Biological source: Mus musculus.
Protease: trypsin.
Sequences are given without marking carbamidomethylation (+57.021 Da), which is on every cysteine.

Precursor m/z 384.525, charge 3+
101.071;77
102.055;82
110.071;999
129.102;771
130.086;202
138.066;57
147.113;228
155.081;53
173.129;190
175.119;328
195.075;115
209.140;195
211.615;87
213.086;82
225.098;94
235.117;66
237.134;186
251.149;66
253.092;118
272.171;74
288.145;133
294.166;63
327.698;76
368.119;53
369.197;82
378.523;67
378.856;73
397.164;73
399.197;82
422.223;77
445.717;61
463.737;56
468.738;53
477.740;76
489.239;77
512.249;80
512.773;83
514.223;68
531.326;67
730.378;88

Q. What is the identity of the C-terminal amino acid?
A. The residue is lysine (K).

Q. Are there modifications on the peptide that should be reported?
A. Negative.

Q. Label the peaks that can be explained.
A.
imm H: 110.07
y1-H2O: 129.10
y1-NH3: 130.09
y1: 147.11
a2: 209.14
internal DH-CO: 225.10
b2: 237.13
internal DH: 253.09
internal DHD: 368.12
y6-H2O++: 369.20
parent-H2O+++: 378.52
parent-H2O+++ iso1: 378.86
b3: 397.16
y3: 399.20
b7++: 445.72
y4: 514.22

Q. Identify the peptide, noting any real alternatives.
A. HVCLKDHDK (prob. 99%)

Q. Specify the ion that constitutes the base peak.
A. The ion observed at m/z 110.071 is imm H. It represents the immonium ion of histidine.

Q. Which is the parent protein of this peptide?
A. Threonine synthase-like 1 (Thnsl1, Q8BH55), residues 236 to 244.

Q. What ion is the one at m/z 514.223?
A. m/z 514.223, ion y4, the last 4 residues (DHDK), charge 1+.